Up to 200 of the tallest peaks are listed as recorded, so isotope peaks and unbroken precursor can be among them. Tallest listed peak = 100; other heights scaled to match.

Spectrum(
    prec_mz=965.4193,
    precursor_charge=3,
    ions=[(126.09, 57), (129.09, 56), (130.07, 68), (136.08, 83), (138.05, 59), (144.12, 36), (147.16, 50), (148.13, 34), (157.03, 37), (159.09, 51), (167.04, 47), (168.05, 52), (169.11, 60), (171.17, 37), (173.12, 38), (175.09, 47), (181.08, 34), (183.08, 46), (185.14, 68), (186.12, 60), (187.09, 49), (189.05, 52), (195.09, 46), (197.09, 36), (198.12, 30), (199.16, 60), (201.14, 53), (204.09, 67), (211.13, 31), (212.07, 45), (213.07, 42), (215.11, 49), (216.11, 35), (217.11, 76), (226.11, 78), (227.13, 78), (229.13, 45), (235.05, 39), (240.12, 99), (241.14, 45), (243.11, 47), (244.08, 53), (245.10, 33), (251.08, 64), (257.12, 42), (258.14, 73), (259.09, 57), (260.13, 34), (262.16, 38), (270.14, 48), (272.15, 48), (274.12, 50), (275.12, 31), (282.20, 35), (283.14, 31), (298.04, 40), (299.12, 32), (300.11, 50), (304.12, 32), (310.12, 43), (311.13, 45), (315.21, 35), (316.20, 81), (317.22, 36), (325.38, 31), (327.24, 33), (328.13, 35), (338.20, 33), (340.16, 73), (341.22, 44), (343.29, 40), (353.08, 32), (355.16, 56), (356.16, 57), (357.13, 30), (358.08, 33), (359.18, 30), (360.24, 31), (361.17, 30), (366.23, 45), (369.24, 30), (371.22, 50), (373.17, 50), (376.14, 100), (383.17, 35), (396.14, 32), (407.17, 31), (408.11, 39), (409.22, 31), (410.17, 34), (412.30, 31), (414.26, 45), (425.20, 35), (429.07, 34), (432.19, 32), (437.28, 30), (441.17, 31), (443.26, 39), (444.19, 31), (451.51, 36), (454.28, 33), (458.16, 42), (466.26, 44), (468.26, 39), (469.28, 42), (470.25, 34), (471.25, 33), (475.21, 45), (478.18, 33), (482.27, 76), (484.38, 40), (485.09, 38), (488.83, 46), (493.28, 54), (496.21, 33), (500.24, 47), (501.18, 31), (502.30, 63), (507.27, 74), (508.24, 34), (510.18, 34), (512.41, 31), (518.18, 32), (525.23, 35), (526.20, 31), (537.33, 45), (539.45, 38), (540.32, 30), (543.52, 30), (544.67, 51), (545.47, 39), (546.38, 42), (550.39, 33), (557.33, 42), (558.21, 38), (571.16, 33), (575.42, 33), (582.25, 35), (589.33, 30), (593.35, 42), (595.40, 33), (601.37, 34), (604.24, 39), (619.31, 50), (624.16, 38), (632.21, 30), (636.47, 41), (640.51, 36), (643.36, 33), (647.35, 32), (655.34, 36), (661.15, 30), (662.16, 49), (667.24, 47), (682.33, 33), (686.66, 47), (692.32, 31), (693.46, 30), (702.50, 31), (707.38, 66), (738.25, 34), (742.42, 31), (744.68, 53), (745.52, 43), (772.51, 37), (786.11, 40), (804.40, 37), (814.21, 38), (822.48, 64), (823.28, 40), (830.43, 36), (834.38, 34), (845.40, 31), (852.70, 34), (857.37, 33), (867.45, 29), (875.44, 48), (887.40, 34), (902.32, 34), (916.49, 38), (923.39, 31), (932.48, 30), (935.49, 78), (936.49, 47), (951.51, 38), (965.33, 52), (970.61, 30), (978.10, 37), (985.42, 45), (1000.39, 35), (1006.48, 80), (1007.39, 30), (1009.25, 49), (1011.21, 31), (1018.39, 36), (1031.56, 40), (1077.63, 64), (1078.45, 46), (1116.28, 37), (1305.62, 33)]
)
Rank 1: SEPSS[Phospho]PDHGSSAIEQDLAALDAEMTQK
Confidence: toss-up, 60%
Competing matches: SEPSSPDHGS[Phospho]SAIEQDLAALDAEMTQK - long shot, 15%; SEPS[Phospho]SPDHGSSAIEQDLAALDAEMTQK - long shot, 10%; SEPSSPDHGSS[Phospho]AIEQDLAALDAEMTQK - long shot, 10%
The peaks do not settle the modification site.
Taxon: Mus musculus
Observed mass: 2893.236 Da
Peaks accounted for for the leading candidate: {"147.16": "y1+", "507.27": "y4+", "707.38": "y6+", "822.48": "y7+", "935.49": "y8+", "1006.48": "y9+", "1077.63": "y10+", "1305.62": "y12+", "217.11": "b2+", "932.48": "parent-H3PO4+++", "823.28": "y7+ 13C", "936.49": "y8+ 13C", "1007.39": "y9+ 13C", "1078.45": "y10+ 13C"}

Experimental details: The sample was obtained from Mus musculus. Spectra from Orbitrap Fusion Lumos. Fragment tolerance: 0.5 m/z.